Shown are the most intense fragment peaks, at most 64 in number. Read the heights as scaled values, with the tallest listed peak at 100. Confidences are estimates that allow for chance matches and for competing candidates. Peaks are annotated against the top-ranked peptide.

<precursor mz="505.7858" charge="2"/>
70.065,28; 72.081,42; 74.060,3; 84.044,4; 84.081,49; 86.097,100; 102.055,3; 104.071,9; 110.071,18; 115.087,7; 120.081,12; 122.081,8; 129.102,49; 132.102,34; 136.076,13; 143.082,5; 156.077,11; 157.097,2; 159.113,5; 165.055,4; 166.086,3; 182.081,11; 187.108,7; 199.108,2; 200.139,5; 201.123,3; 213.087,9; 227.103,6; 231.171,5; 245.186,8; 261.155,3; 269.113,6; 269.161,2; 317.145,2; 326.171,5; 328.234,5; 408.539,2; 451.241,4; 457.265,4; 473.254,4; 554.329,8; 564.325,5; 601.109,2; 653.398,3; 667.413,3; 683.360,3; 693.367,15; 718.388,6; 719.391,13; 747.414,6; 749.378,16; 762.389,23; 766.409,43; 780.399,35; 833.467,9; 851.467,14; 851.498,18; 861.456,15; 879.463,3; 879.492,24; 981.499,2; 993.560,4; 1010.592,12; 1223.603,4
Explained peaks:
132.102  y1+
231.171  y2+
200.139  b2+
451.241  b4+
564.325  b5+
693.367  b6+
780.399  b7+
879.463  b8+
762.389  b7-H2O+
861.456  b8-H2O+
851.467  a8+
72.081  Imm-V
84.044  Imm-E-H2O
84.081  Imm-K-NH3
86.097  Imm-L/I
102.055  Imm-E
110.071  Imm-H
Sequence: KANHIESVI
Posterior probability: 0.99
PTMs: none
Chemical formula: C44H75N13O14
Error: +1.4 ppm
Bond coverage: 6 of 8
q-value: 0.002
Observed mass: 1009.557 Da
Residues whose order the peaks leave open: K1-A2, N3-H4
Looks chimeric with: KAKPEPDIL, charge 2, m/z 505.80; its peaks: y2+ 245.186, b3+ 328.234, y4+ 457.265, b5+ 554.329, y6+ 683.360, b7+ 766.409, b8+ 879.492

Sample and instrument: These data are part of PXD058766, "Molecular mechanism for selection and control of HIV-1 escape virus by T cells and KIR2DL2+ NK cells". Species listed for the study: Homo sapiens and Human immunodeficiency virus 1. Sample conditions: strain: CD4.221-C*12:02; material: B lymphoblastoid cells; treatment: HIV-1 NL4-3 PolV472A infection; genotype: virus Pol V472A mutant; time: 3 days post infection; extract: HLA class I peptides (W6/32 immunoprecipitation); fraction: odd fraction pool. Note that the peptides were measured with no protease digestion. Instrument used: Q Exactive HF.